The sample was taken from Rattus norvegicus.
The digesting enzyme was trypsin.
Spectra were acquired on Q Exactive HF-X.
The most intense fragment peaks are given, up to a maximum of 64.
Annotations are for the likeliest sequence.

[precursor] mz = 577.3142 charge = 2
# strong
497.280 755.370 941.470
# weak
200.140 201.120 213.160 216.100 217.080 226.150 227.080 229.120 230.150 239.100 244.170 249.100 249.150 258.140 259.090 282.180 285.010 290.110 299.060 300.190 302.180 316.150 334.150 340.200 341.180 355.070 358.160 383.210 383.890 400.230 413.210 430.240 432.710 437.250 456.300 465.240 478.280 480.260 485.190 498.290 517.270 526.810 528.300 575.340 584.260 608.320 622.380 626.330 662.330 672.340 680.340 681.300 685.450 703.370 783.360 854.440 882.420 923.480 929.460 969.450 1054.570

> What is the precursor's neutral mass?
The expression (m/z − 1.00728) × 2 evaluates to 1152.614 Da.

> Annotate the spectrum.
400.230 = y3 | 497.280 = y4 | 626.330 = y5 | 755.370 = y6 | 854.440 = y7 | 941.470 = y8 | 1054.570 = y9 | 213.160 = b2 | 300.190 = b3 | 528.300 = b5 | 383.210 = y3-NH3 | 480.260 = y4-NH3 | 608.320 = y5-H2O | 282.180 = b3-H2O | 229.120 = int VE | 316.150 = int SVE | 358.160 = int VEE

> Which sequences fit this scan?
#1 VISVEEPPQR	very high, 99%

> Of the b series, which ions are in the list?
b2, b3 and b5.

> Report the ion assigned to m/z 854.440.
The peak at m/z 854.440 is y7: the last 7 residues (VEEPPQR), charge 1+.

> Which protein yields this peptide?
Electron transfer flavoprotein subunit beta (Etfb, Q68FU3), residues 224 to 233.

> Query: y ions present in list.
y3, y4, y5, y6, y7, y8 and y9.